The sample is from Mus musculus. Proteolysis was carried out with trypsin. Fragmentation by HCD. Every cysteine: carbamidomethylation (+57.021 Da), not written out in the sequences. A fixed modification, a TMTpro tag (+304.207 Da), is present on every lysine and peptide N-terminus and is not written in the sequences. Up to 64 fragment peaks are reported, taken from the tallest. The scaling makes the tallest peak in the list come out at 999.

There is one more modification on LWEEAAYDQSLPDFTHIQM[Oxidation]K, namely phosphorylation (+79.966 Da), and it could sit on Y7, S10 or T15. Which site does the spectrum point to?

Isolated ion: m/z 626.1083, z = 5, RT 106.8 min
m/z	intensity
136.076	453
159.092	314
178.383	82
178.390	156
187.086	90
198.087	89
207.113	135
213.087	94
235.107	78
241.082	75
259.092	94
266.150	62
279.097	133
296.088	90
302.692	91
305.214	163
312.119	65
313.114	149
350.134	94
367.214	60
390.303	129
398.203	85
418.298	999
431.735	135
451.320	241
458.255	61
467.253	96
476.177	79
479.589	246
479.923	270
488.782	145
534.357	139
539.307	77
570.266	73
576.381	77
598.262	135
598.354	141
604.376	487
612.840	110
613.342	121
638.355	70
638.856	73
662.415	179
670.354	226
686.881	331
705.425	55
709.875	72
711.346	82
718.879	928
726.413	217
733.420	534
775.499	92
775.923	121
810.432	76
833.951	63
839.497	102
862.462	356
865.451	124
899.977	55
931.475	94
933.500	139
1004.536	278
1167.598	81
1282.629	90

Fits S10, not Y7: b7 at 1167.598 and b8 at 1282.629. Looking at y9³⁺ at 479.589, y8²⁺ at 670.354 and y9²⁺ at 718.879, the match is with S10, not with T15. S10 bears the modification, and the peptide is LWEEAAYDQS[Phospho]LPDFTHIQM[Oxidation]K.

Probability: 0.99
Peak identities: 136.076 [imm(Y)] | 159.092 [imm(W)] | 207.113 [internal AY-CO] | 213.087 [internal PD] | 235.107 [internal AY] | 241.082 [internal EE-H2O] | 259.092 [internal EE] | 279.097 [internal YD] | 305.214 [cleaved tag] | 350.134 [internal AYD] | 390.303 [a1] | 418.298 [b1] | 451.320 [y1] | 479.589 [y9³⁺] | 479.923 [y9³⁺ isotope] | 488.782 [y5²⁺] | 534.357 [y2-CH4SO] | 539.307 [y6²⁺] | 576.381 [a2] | 598.262 [internal PDFTH] | 598.354 [y2] | 604.376 [b2] | 612.840 [y7²⁺] | 613.342 [y7²⁺ isotope] | 638.355 [y8-CH4SO²⁺] | 638.856 [y8-CH4SO²⁺ isotope] | 662.415 [y3-CH4SO] | 670.354 [y8²⁺] | 686.881 [y9-CH4SO²⁺] | 705.425 [a3] | 709.875 [y9-H2O²⁺] | 711.346 [internal PDFTHI] | 718.879 [y9²⁺] | 726.413 [y3] | 733.420 [b3] | 775.499 [y4-CH4SO] | 839.497 [y4] | 862.462 [b4] | 931.475 [y13-H3PO4²⁺] | 933.500 [b5] | 1004.536 [b6] | 1167.598 [b7] | 1282.629 [b8]